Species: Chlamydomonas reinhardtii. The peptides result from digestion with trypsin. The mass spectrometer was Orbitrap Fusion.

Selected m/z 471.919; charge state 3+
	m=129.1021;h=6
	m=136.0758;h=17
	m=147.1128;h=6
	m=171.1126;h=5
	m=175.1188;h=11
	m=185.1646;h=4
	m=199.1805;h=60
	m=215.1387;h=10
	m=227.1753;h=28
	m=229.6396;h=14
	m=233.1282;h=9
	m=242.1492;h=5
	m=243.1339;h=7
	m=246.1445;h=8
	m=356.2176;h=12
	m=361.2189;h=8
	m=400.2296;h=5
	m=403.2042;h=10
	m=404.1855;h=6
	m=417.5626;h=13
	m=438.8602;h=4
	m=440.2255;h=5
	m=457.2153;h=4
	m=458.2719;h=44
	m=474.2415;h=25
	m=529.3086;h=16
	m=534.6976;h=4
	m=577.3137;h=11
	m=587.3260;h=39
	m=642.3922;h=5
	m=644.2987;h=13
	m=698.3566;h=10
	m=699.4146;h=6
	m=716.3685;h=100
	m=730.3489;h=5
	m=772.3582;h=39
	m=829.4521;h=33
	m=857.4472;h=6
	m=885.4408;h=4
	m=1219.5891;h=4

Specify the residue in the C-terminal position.
Arginine [R].

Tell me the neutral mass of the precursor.
It comes to 1412.735 Da, via (m/z − 1.00728) × 3.

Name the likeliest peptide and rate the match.
SRLDGDAGLAPSVR
Match probability: 99%

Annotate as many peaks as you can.
y4 at 458.2719 | b8 at 772.3582 | y5 at 529.3086 | y4++ at 229.6396 | b6 at 644.2987 | y1 at 175.1188 | y3 at 361.2189 | y7 at 699.4146 | a9 at 857.4472 | AGL internal at 242.1492 | y6 at 642.3922 | b9 at 885.4408

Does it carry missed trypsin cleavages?
1, on the C-terminal side of R2.

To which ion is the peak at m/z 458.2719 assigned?
The annotation at m/z 458.2719 is y4, which stands for the last 4 residues (PSVR), charge 1+.

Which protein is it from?
Peptidase M11 gametolysin domain-containing protein (CHLRE_05g232600v5, A0A2K3DRV8), residues 429 to 442.

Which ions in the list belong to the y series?
y1, y3, y4, y5, y6 and y7.